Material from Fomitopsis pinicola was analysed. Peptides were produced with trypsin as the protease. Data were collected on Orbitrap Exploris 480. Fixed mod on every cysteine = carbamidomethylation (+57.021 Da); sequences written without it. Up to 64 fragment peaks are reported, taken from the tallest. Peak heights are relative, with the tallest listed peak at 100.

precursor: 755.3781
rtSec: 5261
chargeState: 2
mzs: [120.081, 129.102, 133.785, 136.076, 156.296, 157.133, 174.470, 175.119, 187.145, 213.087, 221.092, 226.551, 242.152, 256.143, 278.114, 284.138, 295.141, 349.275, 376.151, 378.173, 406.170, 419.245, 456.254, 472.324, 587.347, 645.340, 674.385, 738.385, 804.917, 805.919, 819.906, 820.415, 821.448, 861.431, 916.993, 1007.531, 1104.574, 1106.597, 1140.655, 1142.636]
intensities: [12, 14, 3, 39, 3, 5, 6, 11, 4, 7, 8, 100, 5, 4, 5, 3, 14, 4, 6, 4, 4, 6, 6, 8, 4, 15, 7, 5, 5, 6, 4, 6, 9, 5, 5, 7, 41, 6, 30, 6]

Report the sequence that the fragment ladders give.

Precursor m/z = 755.3781, charge = 2+, neutral mass = 1508.742 Da.

For the y series, read from the C-terminus and start from water plus a proton (19.018):
y1 175.119: +156.101 = R
y ion 472.324: +297.205 = a stretch of undetermined residues
y ion 587.347: +115.023 = D
y ion 674.385: +87.038 = S
y ion 821.448: +147.063 = F
y ion 1007.531: +186.083 = W
y ion 1104.574: +97.043 = P
Taking the last y ion from MH+ leaves 405.17 = a stretch of undetermined residues

b ions: N-terminus first, starting mass one proton (1.007):
b2 221.092: +220.085 = a mass that would fit G + Y
b3 278.114: +57.022 = G
b4 406.170: +128.056 = Q

From these steps alone: <gap 220.085>GQPWFSD<gap 297.205>R.

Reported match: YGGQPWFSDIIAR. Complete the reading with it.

YG weighs 220.085, for the gap of 220.085.
IIA weighs 297.205, for the gap of 297.205.
Its calculated mass is 1508.741 Da, and the precursor gives 1508.742.

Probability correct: 99%
Annotated peaks:
* 175.119 = y1
* 472.324 = y4
* 587.347 = y5
* 674.385 = y6
* 821.448 = y7
* 1007.531 = y8
* 1104.574 = y9
* 645.340 = y11++
* 221.092 = b2
* 278.114 = b3
* 406.170 = b4
* 120.081 = immonium F
* 136.076 = immonium Y